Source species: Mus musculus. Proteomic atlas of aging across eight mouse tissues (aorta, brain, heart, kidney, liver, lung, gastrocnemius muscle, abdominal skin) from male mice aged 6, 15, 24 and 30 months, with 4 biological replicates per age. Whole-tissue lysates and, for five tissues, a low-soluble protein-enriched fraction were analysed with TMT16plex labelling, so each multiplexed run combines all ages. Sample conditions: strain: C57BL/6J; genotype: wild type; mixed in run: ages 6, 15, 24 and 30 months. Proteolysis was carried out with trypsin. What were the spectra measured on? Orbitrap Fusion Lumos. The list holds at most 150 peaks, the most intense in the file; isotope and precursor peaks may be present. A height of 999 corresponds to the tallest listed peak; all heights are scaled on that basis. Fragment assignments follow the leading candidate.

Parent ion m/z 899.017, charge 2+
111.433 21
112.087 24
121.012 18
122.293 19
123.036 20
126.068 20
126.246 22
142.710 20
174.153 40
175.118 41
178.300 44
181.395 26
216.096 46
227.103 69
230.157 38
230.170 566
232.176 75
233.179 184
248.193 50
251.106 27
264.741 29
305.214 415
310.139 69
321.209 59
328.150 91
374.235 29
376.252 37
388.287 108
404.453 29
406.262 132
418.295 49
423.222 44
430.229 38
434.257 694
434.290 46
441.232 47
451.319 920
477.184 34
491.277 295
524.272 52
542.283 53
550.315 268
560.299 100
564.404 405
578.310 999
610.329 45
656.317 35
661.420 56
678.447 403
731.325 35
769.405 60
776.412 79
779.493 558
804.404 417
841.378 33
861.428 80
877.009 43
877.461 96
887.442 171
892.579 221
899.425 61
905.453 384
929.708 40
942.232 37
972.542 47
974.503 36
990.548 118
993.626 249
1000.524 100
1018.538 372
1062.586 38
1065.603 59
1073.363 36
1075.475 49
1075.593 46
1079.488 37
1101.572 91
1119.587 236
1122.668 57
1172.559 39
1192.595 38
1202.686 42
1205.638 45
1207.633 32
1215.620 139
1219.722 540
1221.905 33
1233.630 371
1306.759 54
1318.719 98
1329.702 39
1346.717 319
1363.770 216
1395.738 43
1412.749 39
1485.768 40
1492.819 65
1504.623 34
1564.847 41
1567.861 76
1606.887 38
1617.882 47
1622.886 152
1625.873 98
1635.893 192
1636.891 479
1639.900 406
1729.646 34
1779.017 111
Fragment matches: y1 +K[TMTpro] = 451.319, y2 +L = 564.404, y3 +N = 678.447, y4 +T = 779.493, y5 +L = 892.579, y6 +T = 993.626, y7 +E = 1122.668, y8 +P = 1219.722, y9 +S = 1306.759, y10 +G = 1363.770, b1 +[TMTpro]-E = 434.257, b2 +G = 491.277, b3 +S = 578.310, b5 +PE = 804.404, b6 +T = 905.453, b7 +L = 1018.538, b8 +T = 1119.587, b9 +N = 1233.630, b10 +L = 1346.717, y1-17 = 434.290, y3-17 = 661.420, y8-17 = 1202.686, b3-18 = 560.299, b6-18 = 887.442, b7-18 = 1000.524, b8-18 = 1101.572, b9-18 = 1215.620, a1 = 406.262, a3 = 550.315, a5 = 776.412, a6 = 877.461, a7 = 990.548, a9 = 1205.638, a10 = 1318.719, int TN = 216.096, int PE = 227.103, int PET-18 = 310.139, int PET = 328.150, int TLTN = 430.229, int PETL = 441.232, int PETLT = 542.283, whole tag = 305.214
ID: [TMTpro]-EGSPETLTNLK[TMTpro]
Match confidence: 0.99
Monoisotopic mass: 1796.0177 Da
Explained intensity: 69%
Cleavages seen: 10 of 10
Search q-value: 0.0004
Source protein: Very-long-chain (3R)-3-hydroxyacyl-CoA dehydratase 3 (Hacd3, Q8K2C9)
Protein positions: 136-146
Protein's organism: Mus musculus
Residues the ladder does not order: none